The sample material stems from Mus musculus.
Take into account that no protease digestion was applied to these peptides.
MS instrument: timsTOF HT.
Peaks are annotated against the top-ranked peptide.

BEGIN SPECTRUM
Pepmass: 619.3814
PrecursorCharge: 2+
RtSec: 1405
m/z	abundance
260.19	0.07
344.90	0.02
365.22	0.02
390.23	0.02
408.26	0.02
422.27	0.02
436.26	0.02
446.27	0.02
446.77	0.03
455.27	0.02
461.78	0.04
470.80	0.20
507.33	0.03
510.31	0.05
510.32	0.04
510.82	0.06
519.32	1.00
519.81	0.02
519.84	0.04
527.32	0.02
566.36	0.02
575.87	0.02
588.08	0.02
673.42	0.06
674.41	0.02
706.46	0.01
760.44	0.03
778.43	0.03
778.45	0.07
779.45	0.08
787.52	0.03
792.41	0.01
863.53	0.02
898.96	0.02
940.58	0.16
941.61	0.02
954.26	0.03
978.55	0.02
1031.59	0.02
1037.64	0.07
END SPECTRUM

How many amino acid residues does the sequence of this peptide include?
Peptide length = 12 residues.

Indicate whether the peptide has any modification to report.
No, there is none to report.

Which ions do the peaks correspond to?
260.19 y2; 673.42 y6; 422.27 y8²⁺; 940.58 y9; 470.80 y9²⁺; 1037.64 y10; 519.32 y10²⁺; 575.87 y11²⁺; 863.53 b9; 461.78 y9-H2O²⁺; 510.31 y10-H2O²⁺; 365.22 internal LPPG; 436.26 internal PPGLA; 566.36 internal PGLAVK; 510.82 y10-H2O²⁺+i

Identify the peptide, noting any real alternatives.
SLPPGLAVKDLK
How sure: 99%

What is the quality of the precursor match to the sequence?
Theoretical m/z = 619.3794, thus error = +3.3 ppm.

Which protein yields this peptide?
Large ribosomal subunit protein eL38 (Rpl38, Q9JJI8), residues 59 to 70.

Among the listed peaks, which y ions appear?
y2, y6, y8, y9, y10 and y11.

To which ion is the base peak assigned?
The m/z 519.32 peak is y10²⁺, meaning the last 10 residues (PPGLAVKDLK), charge 2+.